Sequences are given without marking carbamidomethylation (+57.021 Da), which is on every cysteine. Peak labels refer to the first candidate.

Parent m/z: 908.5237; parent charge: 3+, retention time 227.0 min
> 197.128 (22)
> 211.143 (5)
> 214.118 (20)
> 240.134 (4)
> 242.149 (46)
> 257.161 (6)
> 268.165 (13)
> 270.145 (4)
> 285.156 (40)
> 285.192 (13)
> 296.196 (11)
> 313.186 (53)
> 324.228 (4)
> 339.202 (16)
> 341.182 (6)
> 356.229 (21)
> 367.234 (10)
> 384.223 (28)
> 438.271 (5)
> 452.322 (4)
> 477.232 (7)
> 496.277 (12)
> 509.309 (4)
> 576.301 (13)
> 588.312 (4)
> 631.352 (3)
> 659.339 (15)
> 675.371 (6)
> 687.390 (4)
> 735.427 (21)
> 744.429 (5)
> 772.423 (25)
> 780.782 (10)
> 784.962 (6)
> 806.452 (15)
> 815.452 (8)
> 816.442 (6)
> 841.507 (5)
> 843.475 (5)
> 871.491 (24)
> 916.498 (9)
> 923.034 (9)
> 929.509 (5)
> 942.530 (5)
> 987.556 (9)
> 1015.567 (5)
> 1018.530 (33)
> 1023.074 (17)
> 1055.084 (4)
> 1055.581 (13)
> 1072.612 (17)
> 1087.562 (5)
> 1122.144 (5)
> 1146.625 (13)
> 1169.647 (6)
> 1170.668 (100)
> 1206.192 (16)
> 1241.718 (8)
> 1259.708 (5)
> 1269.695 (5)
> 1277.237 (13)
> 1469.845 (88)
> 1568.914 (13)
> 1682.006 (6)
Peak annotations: y7 806.452, y9 1018.530, y10 1146.625, y11 1259.708, y13 1469.845, y13^2+ 735.427, y14 1568.914, y14^2+ 784.962, y15 1682.006, y15^2+ 841.507, y16^2+ 923.034, y17^2+ 987.556, y18^2+ 1023.074, y19^2+ 1072.612, y20^2+ 1122.144, y21^2+ 1170.668, y22^2+ 1206.192, b3 242.149, b4 313.186, b5 384.223, a4 285.192, a5 356.229, int(PV) 197.128, int(PL) 211.143, int(AAA) 214.118, int(AAP) 240.134, int(APV) 268.165, int(PVV) 296.196, int(PLL) 324.228, int(AAPV) 339.202, int(KPD) 341.182, int(APVV) 367.234, int(PLLK) 452.322, int(AEYL) 477.232, int(PVVAE) 496.277, int(PVVAEY) 659.339
Top candidate: AVAAAPVVAEYLVPLLKPDGNALLYR, 99%
Modifications: none
Monoisotopic mass: 2722.5422 Da
Mass error: +2.6 ppm
Matched intensity: 73%
Cleavages seen: 15 of 25
Observed mass: 2722.549 Da
Order taken from the database: A1-A3, P14-L15, P18-D19, G20-R26

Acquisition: Experimental condition: organism: Synechococcus; treatment: cyanophage infection. Proteins were digested with trypsin. Setup: Q Exactive, HCD.